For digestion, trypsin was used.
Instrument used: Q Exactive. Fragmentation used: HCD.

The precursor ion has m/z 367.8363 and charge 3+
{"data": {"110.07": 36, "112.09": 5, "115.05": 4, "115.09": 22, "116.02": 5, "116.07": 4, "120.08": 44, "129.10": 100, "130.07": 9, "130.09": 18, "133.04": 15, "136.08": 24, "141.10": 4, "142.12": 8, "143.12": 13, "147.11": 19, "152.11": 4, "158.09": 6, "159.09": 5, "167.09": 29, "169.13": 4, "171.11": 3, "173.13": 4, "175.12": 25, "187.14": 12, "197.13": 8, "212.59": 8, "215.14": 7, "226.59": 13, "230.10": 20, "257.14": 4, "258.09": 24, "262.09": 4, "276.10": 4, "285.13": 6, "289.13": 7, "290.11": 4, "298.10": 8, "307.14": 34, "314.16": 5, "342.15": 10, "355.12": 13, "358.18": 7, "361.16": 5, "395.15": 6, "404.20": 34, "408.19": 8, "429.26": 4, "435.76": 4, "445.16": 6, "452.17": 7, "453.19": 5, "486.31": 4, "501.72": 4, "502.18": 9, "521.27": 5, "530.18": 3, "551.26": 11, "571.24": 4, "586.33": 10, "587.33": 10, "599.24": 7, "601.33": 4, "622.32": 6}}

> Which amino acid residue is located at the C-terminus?
That is lysine (K).

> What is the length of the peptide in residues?
8 residues.

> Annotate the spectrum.
y1 +K at 147.11, y2 +C(+57.02) at 307.14, y3 +P at 404.20, y4 +F at 551.26, y6++ +C(+57.02)H(+57.02) at 453.19, y7++ +P at 501.72, b2 +VP at 197.13, y1-H2O at 129.10, y1-NH3 at 130.09, y2-H2O at 289.13, y2-NH3 at 290.11, a2 at 169.13, internal PC(+57.02)H(+57.02) at 452.17, internal C(+57.02)H(+57.02)F at 502.18, internal PC(+57.02)H(+57.02)F at 599.24, H immonium at 110.07, F immonium at 120.08, C(cam) immonium at 133.04

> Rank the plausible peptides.
VPC(+57.02)H(+57.02)FPC(+57.02)K (90%)

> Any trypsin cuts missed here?
The peptide contains none.

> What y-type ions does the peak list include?
y1, y2, y3, y4, y6 and y7.